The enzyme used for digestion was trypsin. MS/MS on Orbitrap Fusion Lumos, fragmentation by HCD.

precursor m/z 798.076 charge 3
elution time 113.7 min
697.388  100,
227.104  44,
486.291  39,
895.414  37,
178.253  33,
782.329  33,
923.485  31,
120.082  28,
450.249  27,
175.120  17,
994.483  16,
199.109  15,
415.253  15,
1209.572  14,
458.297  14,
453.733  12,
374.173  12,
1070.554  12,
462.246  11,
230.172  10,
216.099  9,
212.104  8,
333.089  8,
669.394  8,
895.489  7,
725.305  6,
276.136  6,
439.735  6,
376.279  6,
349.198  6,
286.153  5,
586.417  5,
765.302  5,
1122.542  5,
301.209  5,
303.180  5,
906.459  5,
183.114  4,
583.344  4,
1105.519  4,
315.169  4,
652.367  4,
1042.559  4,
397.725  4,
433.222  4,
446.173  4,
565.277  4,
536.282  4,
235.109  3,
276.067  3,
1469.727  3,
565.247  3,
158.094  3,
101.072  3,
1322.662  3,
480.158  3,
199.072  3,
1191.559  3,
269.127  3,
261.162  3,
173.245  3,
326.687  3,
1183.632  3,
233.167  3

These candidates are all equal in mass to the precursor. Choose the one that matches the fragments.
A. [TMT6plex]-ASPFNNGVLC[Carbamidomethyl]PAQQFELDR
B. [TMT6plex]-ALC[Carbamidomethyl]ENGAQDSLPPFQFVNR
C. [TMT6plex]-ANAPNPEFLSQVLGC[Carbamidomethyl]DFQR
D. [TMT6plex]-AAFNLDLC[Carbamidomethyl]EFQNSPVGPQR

Chosen: C ([TMT6plex]-ANAPNPEFLSQVLGC[Carbamidomethyl]DFQR). A count of matched b and y ions gives 2 for A, 2 for B, 20 for C and 3 for D.

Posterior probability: 99%
Peaks accounted for: 101.072: immonium Q | 120.082: immonium F | 158.094: y1-NH3 | 175.120: y1 | 199.109: PE-CO internal | 212.104: PN internal | 216.099: SQ internal | 227.104: PE internal | 230.172: intact tag | 233.167: FL-CO internal | 261.162: FL internal | 276.067: C[Carbamidomethyl]D internal | 276.136: FQ internal | 286.153: y2-NH3 | 301.209: b1 | 303.180: y2 | 315.169: SQV internal | 333.089: GC[Carbamidomethyl]D internal | 374.173: PEF internal | 415.253: b2 | 433.222: y3-NH3 | 446.173: LGC[Carbamidomethyl]D internal | 450.249: y3 | 458.297: a3 | 480.158: GC[Carbamidomethyl]DF internal | 486.291: b3 | 565.277: y4 | 583.344: b4 | 669.394: a5 | 697.388: b5 | 725.305: y5 | 765.302: y6-NH3 | 782.329: y6 | 895.414: y7 | 895.489: a7 | 906.459: b7-NH3 | 923.485: b7 | 994.483: y8 | 1042.559: a8 | 1070.554: b8 | 1105.519: y9-NH3 | 1122.542: y9 | 1183.632: b9 | 1191.559: y10-H2O | 1209.572: y10 | 1322.662: y11 | 1469.727: y12